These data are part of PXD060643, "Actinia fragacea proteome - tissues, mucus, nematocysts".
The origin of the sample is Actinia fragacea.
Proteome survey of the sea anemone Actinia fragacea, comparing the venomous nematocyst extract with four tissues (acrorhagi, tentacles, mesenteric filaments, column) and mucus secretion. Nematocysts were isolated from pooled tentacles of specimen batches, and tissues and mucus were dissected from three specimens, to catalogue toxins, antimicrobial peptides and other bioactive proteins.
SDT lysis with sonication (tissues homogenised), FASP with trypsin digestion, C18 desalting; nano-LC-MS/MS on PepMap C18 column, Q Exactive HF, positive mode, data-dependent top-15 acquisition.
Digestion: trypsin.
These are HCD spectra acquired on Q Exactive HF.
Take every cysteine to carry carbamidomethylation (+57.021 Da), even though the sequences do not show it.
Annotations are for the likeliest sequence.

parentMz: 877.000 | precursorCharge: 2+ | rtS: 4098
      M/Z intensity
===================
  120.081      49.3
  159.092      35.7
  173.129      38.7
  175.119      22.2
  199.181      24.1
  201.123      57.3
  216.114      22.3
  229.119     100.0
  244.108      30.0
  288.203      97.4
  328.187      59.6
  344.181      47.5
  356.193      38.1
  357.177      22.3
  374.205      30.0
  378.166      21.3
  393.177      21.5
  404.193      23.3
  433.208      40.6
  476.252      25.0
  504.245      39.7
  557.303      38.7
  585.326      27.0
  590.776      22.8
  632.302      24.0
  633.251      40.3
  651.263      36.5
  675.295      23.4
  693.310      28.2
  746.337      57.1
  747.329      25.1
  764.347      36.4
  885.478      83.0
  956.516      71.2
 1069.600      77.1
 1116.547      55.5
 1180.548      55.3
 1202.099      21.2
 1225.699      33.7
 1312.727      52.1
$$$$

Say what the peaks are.
229.119 b2, 288.203 y2, 885.478 y9, 1069.600 y11, 956.516 y10, 328.187 b3, 201.123 a2, 1312.727 y14, 557.303 y5, 1225.699 y13, 585.326 b6, 175.119 y1

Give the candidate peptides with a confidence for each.
VEVLSGVLAGSAIGPDIR
Estimated confidence: 99%

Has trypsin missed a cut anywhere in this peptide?
Missed cleavages: none.

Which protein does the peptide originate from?
Uncharacterized protein LOC116291913 (LOC116291913, A0A6P8HGN3, Actinia tenebrosa), residues 272 to 289.

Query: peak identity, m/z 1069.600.
Ion y11 is the peak at m/z 1069.600: the last 11 residues (LAGSAIGPDIR), charge 1+.